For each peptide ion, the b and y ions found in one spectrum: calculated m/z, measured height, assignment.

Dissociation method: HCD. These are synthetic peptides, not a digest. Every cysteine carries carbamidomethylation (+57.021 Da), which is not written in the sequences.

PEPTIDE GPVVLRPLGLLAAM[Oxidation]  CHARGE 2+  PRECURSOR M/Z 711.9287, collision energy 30
155.081	13	b(2)
166.053	100	y(1)
237.090	85	y(2)
254.150	16	b(3)
308.127	35	y(3)
421.212	14	y(4)
501.827	16	b(10)(2+)
558.369	17	b(11)(2+)
593.887	20	b(12)(2+)
622.404	34	b(6)
801.454	13	y(8)
832.540	10	b(8)
889.562	12	b(9)
957.555	16	y(9)
1002.646	47	b(10)
1070.639	13	y(10)
1115.730	49	b(11)
1169.708	12	y(11)
1186.767	52	b(12)
1257.804	32	b(13)

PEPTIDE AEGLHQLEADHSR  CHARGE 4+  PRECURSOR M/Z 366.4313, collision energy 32
175.119	32	y(1)
200.109	44	y(3)(2+)
201.087	16	b(2)
257.622	15	y(4)(2+)
262.151	60	y(2)
293.141	15	y(5)(2+)
357.662	5	y(6)(2+)
364.844	26	y(9)(3+)
371.193	2	b(4)
399.210	100	y(3)
401.191	4	b(11)(3+)
414.204	5	y(7)(2+)
421.546	3	y(11)(3+)
508.251	7	b(5)
514.237	35	y(4)
546.763	9	y(9)(2+)
585.274	46	y(5)
714.317	30	y(6)
827.401	15	y(7)
955.459	6	y(8)

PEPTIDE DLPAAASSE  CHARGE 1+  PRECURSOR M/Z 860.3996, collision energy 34
148.060	9	y(1)
229.118	23	b(2)
235.092	26	y(2)
322.124	19	y(3)
326.171	53	b(3)
393.162	5	y(4)
397.208	60	b(4)
464.199	16	y(5)
468.245	70	b(5)
539.282	30	b(6)
626.314	5	b(7)
632.289	100	y(7)

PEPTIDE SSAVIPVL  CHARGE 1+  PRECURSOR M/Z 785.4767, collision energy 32
231.170	9	y(2)
246.108	45	b(3)
328.223	87	y(3)
345.177	100	b(4)
441.307	12	y(4)
458.261	12	b(5)
555.314	1	b(6)
654.382	1	b(7)

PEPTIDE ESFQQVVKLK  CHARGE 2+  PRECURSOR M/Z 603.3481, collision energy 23
147.113	47	y(1)
217.082	14	b(2)
260.197	51	y(2)
388.292	68	y(3)
421.777	9	y(7)(2+)
487.360	38	y(4)
492.209	13	b(4)
495.311	100	y(8)(2+)
538.827	77	y(9)(2+)
586.429	43	y(5)
620.267	13	b(5)
714.487	54	y(6)
719.336	29	b(6)
818.404	36	b(7)
842.546	38	y(7)
946.499	11	b(8)
989.614	25	y(8)
1059.583	61	b(9)